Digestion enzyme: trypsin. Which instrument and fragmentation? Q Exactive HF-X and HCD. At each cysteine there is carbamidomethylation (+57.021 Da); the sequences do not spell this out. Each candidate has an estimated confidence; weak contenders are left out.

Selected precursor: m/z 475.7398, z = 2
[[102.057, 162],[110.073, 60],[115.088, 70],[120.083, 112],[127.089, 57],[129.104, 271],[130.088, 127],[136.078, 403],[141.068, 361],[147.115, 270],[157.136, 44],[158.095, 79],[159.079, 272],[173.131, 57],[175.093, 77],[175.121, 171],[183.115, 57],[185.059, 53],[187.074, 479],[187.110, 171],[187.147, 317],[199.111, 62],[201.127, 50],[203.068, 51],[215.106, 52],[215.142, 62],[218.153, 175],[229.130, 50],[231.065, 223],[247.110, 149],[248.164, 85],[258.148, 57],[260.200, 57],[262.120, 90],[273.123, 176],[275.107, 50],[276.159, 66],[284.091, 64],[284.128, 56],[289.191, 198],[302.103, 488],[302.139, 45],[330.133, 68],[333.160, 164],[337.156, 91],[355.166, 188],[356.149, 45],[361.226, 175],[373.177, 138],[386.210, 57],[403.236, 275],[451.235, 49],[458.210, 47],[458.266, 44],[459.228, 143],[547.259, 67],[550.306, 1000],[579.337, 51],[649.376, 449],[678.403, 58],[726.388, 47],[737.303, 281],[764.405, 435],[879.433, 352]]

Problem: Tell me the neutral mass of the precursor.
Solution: A neutral mass of 949.465 Da follows from (m/z − 1.00728) × 2.

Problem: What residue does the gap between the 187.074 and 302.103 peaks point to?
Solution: Gap of 115.029 observed, consistent with residue mass 115.027 for aspartate (D).

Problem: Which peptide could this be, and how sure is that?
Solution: AN[Deamidated]DVFNAAK (prob. 99%)

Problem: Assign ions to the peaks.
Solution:
m/z 147.115: y1
m/z 218.153: y2
m/z 289.191: y3
m/z 403.236: y4
m/z 550.306: y5
m/z 649.376: y6
m/z 764.405: y7
m/z 879.433: y8
m/z 187.074: b2
m/z 302.103: b3
m/z 129.104: y1-H2O
m/z 130.088: y1-NH3
m/z 201.127: y2-NH3
m/z 386.210: y4-NH3
m/z 284.091: b3-H2O
m/z 159.079: a2
m/z 187.110: internal DV-CO
m/z 203.068: internal N[Deamidated]D-CO
m/z 215.106: internal DV
m/z 231.065: internal N[Deamidated]D
m/z 262.120: internal FN
m/z 330.133: internal N[Deamidated]DV
m/z 333.160: internal FNA
m/z 120.083: F immonium